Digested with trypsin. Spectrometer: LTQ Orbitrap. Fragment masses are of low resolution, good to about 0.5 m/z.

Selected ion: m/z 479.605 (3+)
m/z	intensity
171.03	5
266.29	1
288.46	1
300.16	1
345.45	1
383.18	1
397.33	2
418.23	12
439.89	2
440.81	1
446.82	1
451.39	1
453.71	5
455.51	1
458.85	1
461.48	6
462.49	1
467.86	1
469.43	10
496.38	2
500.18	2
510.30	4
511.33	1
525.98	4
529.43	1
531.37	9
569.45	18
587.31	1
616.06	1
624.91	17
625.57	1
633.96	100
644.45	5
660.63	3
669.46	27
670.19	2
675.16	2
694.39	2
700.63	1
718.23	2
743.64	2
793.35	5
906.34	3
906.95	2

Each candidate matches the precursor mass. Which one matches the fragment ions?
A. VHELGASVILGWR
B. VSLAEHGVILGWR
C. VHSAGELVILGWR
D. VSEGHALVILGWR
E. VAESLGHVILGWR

VAESLGHVILGWR (E). The matched b and y ions number 13 for A, 17 for B, 12 for C, 13 for D and 20 for E.

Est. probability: 0.99
Assigned peaks: [(171.03, "b2"), (397.33, "b8^2"), (418.23, "y3"), (453.71, "b9^2"), (469.43, "y8^2"), (510.30, "b10^2"), (525.98, "y9^2"), (531.37, "y4"), (569.45, "y10^2"), (624.91, "y11-H2O^2"), (633.96, "y11^2"), (644.45, "y5"), (660.63, "y12-H2O^2"), (669.46, "y12^2"), (793.35, "b8"), (906.34, "b9")]